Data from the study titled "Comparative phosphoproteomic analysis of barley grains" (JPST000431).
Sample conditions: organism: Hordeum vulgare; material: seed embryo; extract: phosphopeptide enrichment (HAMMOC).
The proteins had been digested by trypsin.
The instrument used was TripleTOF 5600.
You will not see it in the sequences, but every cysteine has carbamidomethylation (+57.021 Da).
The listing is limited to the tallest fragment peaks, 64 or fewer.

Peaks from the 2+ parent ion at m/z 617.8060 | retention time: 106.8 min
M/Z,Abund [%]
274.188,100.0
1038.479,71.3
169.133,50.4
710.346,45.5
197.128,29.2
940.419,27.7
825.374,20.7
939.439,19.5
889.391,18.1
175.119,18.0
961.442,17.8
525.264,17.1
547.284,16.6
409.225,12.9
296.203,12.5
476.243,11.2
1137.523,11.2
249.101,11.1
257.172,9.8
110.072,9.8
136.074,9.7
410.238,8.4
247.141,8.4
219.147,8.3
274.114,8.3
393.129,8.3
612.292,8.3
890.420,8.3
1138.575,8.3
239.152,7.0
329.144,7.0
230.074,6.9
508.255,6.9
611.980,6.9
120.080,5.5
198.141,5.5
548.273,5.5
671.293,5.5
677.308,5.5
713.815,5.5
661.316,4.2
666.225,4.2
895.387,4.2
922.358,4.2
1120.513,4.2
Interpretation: PVVNDYASDVR
Estimated probability: 0.99
Next best: -
PTMs: none | Observed mass: 1233.597 Da | Order taken from the database: P1-V2, V3-N4, S8-D9
Explained peaks:
- imm. Y, 136.074
- a2, 169.133
- y1, 175.119
- b2, 197.128
- y2, 274.188
- int. VND, 329.144
- b4, 410.238
- y4, 476.243
- b5, 525.264
- y5, 547.284
- b6-NH3, 671.293
- y6, 710.346
- y7, 825.374
- b9, 961.442
- y9, 1038.479
- y10-NH3, 1120.513